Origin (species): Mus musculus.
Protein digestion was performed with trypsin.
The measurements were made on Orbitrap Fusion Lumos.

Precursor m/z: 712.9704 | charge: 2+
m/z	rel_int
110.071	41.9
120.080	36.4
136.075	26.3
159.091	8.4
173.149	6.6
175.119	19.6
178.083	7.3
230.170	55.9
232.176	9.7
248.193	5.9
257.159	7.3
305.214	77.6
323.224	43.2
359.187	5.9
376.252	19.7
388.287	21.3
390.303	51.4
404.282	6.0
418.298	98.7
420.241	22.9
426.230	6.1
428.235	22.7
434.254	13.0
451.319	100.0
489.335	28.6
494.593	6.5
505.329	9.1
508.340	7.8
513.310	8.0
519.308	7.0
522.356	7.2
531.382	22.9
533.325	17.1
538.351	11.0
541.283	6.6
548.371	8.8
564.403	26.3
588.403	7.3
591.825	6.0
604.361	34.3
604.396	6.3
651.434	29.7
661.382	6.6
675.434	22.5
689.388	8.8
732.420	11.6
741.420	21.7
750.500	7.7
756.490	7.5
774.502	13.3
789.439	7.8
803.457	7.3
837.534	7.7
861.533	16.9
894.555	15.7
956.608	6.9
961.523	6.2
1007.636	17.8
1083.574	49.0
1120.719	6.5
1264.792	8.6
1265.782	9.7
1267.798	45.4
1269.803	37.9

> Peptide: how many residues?
It has 8 residues.

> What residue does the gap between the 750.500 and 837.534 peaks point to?
The peaks are 87.034 apart, matching serine (S) with residue mass 87.032.

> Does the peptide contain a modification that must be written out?
Yes, it has a TMTpro tag on the N-terminus and a TMTpro tag on K8.

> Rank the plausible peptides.
[+304.2071]-ILGSVSLK[+304.2071] (secure)

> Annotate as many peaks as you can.
y1+: 451.319
b1+: 418.298
intact tag: 305.214
a1+: 390.303
y3+: 651.434
y2+: 564.403
b2+: 531.382
b4+: 675.434
y7+: 1007.636
b6+: 861.533
y6+: 894.555
b5+: 774.502
y5+: 837.534
y4+: 750.500
b5-H2O+: 756.490
b3+: 588.403
b7-H2O+: 956.608

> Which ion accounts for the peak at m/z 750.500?
m/z 750.500 represents y4+, namely the last 4 residues (VSLK), charge 1+.